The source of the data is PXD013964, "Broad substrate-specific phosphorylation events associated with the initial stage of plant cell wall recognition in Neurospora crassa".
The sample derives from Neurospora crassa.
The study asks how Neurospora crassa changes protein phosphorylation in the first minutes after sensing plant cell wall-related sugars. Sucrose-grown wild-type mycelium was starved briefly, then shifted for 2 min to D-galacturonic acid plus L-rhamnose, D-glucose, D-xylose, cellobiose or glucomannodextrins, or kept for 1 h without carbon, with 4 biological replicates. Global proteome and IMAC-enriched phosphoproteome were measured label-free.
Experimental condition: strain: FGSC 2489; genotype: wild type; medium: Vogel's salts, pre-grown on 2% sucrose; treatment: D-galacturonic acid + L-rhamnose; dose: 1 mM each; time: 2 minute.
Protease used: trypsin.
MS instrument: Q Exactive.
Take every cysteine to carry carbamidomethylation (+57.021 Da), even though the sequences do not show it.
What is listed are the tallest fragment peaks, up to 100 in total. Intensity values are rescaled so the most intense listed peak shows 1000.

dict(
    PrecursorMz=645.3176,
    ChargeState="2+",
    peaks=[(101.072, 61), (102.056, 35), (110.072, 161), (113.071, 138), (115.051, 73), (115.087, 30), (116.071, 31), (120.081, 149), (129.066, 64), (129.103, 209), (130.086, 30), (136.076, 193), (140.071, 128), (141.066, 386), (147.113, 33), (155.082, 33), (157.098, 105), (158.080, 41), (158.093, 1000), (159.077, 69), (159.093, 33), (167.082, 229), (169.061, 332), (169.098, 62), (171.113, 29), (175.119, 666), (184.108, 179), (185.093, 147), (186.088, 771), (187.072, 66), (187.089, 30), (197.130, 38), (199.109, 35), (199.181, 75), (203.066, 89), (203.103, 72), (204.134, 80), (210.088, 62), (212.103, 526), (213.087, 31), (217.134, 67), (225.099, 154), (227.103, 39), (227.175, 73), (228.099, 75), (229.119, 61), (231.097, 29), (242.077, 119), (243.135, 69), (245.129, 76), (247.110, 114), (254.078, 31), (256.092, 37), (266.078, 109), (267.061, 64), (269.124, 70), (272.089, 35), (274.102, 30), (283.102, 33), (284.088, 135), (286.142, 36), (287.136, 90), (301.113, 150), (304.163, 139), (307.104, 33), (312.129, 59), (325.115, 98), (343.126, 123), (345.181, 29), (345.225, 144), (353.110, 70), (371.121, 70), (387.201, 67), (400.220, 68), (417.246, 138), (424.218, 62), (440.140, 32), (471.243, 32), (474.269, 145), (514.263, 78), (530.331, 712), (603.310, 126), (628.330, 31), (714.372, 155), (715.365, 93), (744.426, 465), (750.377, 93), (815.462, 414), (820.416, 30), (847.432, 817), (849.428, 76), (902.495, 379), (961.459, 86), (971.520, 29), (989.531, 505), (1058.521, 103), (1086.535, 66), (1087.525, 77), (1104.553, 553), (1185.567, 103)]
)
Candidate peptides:
* NADSSAVDLLER (high)
Formula: C52H88N16O22
Monoisotopic mass: 1288.6259 Da
Explained intensity: 55%
Backbone bonds with an ion: 9 of 11
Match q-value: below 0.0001
Species: Neurospora crassa
Residues whose order the peaks leave open: N1-A2, V7-D8
Identified fragments: 158.093 is a2; 186.088 is b2; 530.331 is y4; 175.119 is y1; 1104.553 is y10; 989.531 is y9; 744.426 is y6; 815.462 is y7; 141.066 is int(SA-H2O); 902.495 is y8; 169.061 is b2-NH3; 301.113 is b3; 304.163 is y2; 417.246 is y3; 284.088 is b3-NH3; 287.136 is y2-NH3; 203.066 is int(DS); 1087.525 is y10-NH3; 199.181 is int(LL-CO); 227.175 is int(LL); 371.121 is b4-NH3; 159.077 is int(SA); 243.135 is int(LE); 400.220 is y3-NH3; 1086.535 is y10-H2O; 187.072 is int(AD); 229.119 is int(DL); 256.092 is int(ADS-H2O); 286.142 is int(AVD); 102.056 is imm(E); 283.102 is b3-H2O; 471.243 is int(DLLE); 628.330 is y5-NH3; 187.089 is b2 13C; 274.102 is int(ADS); 971.520 is y9-H2O; 171.113 is int(AV)